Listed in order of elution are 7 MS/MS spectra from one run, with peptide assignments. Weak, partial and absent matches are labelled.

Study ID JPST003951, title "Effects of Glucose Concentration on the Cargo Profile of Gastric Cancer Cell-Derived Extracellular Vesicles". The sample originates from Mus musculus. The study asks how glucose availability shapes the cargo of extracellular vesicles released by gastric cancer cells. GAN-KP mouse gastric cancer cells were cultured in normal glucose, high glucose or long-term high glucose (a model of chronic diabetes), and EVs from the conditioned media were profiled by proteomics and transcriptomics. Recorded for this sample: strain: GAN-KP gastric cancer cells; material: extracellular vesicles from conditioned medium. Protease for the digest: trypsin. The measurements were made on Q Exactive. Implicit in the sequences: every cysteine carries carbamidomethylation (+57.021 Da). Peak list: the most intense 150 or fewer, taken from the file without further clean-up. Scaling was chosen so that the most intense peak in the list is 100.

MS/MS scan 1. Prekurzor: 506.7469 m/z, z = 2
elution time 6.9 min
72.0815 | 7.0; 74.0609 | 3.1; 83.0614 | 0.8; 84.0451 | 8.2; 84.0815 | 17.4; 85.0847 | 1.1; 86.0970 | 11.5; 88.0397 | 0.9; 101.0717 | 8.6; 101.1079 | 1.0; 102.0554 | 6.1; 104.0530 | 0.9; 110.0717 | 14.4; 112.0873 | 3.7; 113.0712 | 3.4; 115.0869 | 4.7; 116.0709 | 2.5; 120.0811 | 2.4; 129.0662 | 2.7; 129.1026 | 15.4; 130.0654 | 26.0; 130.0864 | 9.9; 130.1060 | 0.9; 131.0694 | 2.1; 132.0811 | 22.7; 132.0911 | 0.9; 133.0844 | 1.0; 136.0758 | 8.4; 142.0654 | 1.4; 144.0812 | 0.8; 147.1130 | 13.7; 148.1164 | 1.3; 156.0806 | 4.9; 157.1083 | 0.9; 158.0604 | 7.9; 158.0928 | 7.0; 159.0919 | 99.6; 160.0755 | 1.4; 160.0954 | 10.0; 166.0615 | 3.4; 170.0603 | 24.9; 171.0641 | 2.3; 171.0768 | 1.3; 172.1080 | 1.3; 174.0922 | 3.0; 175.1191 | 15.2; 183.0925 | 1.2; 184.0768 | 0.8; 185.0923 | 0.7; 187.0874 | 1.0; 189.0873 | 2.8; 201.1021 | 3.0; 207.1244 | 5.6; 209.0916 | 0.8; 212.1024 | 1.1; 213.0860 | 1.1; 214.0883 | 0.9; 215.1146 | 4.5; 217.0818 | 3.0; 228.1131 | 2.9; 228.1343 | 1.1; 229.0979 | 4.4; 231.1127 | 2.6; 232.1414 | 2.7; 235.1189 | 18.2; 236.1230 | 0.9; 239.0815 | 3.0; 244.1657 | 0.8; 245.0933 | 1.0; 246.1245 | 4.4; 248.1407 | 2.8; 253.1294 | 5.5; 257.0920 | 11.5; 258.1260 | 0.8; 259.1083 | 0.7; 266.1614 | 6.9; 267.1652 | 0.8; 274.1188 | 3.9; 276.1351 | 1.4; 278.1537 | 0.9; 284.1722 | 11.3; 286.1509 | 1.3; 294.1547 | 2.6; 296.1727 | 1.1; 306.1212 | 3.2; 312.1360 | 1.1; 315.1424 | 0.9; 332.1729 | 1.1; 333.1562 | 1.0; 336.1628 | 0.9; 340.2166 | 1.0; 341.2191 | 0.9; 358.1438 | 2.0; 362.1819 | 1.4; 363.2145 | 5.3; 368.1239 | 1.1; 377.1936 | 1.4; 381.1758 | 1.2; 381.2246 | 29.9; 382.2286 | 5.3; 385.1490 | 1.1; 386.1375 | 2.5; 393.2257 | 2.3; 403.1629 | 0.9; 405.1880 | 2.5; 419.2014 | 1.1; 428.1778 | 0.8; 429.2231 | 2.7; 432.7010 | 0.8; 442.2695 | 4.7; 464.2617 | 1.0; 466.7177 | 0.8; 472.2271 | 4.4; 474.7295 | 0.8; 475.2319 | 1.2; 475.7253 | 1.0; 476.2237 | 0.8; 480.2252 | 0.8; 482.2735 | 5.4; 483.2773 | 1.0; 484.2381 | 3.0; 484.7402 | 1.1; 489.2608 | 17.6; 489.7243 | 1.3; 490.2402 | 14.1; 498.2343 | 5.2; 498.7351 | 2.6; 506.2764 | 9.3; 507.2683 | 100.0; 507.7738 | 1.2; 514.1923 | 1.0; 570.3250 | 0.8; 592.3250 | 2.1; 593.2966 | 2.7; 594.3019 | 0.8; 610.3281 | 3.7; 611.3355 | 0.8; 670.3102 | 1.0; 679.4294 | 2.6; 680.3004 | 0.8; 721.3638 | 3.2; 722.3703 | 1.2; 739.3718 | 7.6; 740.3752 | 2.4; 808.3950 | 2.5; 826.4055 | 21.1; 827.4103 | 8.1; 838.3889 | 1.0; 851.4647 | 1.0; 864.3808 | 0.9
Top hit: unknown

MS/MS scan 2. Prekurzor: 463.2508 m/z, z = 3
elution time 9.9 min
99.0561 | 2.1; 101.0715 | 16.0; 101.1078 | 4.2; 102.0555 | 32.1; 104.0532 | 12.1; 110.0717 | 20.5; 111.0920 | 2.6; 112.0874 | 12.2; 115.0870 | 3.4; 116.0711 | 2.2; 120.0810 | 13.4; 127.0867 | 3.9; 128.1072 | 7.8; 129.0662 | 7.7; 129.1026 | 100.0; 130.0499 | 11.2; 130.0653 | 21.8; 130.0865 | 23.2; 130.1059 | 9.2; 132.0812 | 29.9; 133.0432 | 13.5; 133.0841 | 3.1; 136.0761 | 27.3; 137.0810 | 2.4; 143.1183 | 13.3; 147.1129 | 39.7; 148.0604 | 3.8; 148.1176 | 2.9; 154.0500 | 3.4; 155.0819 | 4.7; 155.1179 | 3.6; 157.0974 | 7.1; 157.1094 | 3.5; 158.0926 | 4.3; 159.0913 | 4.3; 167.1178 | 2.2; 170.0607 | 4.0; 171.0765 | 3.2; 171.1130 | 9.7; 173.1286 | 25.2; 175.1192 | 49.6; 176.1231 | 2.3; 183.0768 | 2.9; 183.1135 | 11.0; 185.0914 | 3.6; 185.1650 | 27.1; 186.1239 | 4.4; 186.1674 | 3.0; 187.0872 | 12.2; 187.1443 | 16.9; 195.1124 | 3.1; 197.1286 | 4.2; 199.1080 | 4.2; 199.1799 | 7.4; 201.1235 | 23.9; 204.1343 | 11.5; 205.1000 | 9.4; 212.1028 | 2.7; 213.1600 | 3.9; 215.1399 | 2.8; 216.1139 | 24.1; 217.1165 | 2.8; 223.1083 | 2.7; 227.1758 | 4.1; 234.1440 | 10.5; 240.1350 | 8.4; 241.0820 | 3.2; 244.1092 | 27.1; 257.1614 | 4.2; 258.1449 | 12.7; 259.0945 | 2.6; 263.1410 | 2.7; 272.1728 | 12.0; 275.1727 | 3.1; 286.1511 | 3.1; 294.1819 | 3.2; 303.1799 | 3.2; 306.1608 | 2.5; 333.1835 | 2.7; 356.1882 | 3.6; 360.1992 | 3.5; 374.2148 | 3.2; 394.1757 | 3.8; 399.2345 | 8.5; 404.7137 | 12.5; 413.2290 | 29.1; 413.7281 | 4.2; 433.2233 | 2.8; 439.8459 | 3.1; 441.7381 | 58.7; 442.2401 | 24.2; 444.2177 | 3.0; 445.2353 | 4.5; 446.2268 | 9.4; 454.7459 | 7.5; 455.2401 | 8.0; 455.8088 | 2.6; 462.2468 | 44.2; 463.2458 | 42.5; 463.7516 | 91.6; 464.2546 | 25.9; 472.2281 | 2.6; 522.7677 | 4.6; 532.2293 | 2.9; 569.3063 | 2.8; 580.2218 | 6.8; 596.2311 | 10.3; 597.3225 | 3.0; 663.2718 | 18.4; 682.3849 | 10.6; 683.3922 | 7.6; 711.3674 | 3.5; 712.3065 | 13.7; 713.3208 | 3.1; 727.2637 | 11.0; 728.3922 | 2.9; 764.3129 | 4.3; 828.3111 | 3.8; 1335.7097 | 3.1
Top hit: no peptide assigned

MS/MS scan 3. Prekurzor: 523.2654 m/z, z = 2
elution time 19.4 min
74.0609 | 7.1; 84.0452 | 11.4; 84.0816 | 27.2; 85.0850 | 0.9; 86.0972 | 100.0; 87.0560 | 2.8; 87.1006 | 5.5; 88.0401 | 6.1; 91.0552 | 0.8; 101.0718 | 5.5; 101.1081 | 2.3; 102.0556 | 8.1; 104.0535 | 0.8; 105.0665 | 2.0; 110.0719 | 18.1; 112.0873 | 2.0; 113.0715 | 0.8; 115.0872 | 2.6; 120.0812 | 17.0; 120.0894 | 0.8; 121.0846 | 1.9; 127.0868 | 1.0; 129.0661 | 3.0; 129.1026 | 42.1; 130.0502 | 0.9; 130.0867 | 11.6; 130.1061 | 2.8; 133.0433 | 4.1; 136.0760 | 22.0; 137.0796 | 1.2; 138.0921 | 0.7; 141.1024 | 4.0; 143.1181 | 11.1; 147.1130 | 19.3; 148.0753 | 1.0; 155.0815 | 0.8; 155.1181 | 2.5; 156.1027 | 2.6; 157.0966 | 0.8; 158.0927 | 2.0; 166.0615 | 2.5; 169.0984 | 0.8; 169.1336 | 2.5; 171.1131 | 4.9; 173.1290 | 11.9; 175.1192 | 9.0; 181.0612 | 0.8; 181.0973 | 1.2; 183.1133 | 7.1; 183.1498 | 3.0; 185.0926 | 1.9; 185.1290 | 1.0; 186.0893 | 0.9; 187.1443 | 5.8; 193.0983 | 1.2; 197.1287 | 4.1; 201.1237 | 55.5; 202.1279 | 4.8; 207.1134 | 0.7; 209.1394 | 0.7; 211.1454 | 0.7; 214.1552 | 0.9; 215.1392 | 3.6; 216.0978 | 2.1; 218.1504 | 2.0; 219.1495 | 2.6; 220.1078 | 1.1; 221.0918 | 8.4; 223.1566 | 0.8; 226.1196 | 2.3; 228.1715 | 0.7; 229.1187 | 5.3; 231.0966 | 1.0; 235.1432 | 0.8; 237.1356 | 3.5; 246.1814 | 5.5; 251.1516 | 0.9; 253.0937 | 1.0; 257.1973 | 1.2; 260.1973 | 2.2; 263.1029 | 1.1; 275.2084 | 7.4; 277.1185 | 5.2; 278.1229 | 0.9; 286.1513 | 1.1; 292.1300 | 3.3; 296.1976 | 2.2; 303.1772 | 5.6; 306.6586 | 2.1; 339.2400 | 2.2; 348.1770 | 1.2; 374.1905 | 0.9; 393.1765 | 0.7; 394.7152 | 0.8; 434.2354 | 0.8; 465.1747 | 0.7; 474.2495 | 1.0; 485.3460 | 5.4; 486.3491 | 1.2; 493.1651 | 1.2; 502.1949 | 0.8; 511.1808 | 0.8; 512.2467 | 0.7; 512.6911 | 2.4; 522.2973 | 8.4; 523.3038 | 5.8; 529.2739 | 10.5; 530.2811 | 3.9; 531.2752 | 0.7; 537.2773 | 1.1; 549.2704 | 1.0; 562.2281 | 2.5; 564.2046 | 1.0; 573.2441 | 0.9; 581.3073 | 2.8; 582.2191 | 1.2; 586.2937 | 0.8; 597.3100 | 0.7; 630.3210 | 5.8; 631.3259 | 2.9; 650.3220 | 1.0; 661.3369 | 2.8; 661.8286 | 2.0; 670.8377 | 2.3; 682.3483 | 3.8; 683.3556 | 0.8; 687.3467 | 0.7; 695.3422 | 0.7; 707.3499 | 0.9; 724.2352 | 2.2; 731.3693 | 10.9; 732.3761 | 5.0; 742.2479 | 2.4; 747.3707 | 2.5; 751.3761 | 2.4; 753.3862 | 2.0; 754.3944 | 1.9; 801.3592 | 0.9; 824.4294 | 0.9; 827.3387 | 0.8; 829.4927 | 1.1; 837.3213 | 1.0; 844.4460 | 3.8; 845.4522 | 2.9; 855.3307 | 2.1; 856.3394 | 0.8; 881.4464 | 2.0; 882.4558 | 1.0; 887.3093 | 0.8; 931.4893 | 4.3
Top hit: unknown

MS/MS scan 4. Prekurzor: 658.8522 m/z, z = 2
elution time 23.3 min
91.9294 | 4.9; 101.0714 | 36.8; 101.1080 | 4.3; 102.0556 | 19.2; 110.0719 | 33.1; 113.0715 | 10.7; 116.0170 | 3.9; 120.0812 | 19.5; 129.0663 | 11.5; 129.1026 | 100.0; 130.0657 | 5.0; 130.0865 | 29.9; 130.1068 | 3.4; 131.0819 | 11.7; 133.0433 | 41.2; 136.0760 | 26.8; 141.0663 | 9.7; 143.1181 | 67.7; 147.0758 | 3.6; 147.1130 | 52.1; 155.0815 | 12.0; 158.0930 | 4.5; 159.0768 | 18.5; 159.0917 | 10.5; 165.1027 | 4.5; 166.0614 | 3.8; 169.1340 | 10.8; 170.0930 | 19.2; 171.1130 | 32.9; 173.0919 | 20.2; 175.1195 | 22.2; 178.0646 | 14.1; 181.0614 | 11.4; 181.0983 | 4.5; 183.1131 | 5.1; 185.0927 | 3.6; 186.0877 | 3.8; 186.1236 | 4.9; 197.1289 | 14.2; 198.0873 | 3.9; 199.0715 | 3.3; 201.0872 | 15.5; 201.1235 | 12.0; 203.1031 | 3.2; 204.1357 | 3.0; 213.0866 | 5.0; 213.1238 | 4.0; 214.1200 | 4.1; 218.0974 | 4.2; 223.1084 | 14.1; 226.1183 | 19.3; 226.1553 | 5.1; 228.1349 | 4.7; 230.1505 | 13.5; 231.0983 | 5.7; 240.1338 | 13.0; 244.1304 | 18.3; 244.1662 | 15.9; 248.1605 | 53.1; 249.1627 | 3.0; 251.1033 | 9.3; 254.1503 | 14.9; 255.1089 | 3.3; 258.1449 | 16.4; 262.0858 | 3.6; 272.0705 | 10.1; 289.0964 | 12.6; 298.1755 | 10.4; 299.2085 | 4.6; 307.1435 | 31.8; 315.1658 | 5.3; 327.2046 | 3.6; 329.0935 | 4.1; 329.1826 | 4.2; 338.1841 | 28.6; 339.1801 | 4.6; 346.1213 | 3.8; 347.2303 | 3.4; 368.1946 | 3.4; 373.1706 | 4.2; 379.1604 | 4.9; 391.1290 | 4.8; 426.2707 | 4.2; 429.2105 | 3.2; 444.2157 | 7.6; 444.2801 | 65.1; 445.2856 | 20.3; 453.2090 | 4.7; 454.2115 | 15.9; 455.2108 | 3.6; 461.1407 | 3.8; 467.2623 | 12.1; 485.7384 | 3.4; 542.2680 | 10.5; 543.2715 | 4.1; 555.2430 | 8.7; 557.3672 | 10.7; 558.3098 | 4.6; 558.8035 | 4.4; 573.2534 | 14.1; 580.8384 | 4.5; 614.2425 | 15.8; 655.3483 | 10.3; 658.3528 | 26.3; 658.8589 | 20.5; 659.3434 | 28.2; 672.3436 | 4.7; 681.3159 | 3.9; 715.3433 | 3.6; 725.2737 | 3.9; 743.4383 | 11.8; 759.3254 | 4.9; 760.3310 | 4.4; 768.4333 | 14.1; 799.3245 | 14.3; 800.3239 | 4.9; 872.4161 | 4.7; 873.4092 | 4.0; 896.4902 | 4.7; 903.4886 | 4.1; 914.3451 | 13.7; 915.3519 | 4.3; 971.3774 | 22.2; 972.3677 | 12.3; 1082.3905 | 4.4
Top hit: AEDKEWIPVTK as its M+1 isotope (prob. 90%)
Formula: C60H94N14O19
Peak identities: 101.11: immonium K, 102.06: immonium E, 129.10: y1-18, 130.09: y1-17, 130.11: y1-18 M+1, 147.11: y1, 159.09: immonium W, 173.09: a2, 201.09: b2, 230.15: y2-18, 248.16: y2, 249.16: y2 M+1, 298.18: int PVT, 347.23: y3, 373.17: int EDK, 426.27: y4-18, 429.21: int EWI, 444.28: y4, 445.29: y4 M+1, 555.24: b5-18, 557.37: y5, 558.31: y9^2+, 573.25: b5, 658.35: prec^2+, 658.86: prec^2+ M+1, 759.33: b6, 760.33: b6 M+1, 872.42: b7

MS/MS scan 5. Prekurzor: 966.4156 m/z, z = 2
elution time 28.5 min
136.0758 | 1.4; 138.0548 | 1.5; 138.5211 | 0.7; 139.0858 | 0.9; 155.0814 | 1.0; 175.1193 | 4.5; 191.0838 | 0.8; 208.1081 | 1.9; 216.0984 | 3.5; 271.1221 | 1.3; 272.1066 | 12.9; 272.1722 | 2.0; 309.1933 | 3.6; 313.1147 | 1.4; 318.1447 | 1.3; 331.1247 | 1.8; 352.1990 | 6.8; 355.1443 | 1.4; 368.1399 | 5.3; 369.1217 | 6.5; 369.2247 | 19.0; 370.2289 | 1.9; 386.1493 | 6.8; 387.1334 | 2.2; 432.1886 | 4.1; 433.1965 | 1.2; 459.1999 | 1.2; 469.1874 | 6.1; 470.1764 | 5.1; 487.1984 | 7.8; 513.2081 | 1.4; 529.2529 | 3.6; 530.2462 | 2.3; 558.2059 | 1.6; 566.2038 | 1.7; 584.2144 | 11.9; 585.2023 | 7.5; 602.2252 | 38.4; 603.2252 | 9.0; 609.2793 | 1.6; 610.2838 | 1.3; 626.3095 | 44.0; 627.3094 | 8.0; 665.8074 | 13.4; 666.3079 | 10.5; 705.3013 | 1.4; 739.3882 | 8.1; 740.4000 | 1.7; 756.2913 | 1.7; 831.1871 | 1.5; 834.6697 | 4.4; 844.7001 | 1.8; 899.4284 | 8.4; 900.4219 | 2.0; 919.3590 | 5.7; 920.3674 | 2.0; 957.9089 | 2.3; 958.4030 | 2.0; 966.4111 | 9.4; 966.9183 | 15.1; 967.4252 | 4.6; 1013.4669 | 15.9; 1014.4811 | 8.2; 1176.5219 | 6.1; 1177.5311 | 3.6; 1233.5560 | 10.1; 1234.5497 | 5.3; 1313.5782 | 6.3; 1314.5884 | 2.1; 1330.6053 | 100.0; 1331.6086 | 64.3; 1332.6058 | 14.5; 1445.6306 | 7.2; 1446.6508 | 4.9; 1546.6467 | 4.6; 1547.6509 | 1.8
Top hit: no confident match

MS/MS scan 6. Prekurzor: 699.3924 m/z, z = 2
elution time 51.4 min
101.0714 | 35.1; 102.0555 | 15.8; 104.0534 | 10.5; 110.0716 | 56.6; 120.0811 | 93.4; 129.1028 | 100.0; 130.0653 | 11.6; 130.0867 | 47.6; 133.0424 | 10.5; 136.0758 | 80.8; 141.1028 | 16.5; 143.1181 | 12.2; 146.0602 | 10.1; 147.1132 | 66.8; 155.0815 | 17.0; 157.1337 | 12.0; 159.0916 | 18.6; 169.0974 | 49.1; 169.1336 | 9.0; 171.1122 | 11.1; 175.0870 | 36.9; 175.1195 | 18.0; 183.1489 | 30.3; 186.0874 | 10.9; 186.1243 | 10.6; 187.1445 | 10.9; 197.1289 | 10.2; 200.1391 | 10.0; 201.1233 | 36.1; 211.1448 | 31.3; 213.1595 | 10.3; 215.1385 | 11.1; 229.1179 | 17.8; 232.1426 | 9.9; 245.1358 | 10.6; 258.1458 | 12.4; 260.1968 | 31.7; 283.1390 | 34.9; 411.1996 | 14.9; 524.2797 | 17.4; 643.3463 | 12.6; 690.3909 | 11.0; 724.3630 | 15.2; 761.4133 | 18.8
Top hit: unknown

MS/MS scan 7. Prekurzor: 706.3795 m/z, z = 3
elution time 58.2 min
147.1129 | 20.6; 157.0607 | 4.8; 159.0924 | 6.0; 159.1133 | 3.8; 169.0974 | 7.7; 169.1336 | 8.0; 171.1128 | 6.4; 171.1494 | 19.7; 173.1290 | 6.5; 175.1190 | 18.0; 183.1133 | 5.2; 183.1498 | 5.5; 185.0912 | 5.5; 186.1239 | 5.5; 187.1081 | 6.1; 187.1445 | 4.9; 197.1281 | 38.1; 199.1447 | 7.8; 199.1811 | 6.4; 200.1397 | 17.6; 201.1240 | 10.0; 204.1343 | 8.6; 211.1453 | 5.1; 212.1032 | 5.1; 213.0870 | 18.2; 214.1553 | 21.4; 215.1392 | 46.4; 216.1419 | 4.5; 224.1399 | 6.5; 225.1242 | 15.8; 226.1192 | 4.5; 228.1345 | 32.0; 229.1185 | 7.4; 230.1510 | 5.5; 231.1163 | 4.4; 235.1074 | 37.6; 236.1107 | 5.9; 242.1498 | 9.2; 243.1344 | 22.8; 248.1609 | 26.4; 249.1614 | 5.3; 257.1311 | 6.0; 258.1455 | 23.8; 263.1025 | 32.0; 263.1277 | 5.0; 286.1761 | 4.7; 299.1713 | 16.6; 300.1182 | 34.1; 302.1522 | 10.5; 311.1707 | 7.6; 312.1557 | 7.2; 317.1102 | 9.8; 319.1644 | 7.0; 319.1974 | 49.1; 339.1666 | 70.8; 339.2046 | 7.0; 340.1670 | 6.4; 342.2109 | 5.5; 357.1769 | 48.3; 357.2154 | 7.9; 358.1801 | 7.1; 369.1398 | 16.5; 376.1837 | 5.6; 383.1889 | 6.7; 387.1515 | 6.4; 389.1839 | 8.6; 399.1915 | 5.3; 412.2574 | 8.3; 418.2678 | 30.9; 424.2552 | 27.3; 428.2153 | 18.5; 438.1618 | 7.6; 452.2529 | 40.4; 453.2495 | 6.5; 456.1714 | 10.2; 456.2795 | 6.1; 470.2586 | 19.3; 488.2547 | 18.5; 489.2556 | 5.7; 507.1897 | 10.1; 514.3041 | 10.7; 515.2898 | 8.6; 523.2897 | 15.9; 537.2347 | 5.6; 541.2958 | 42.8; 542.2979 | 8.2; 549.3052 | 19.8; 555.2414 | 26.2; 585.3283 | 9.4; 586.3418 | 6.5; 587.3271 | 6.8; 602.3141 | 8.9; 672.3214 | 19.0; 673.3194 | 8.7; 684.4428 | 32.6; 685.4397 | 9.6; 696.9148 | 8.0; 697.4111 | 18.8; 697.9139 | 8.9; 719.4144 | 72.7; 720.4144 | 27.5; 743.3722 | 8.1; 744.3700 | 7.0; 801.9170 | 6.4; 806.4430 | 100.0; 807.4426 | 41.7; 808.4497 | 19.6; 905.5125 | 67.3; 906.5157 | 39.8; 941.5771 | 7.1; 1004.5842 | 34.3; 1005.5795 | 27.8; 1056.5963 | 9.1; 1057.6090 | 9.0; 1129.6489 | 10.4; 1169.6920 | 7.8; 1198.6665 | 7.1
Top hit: no peptide assigned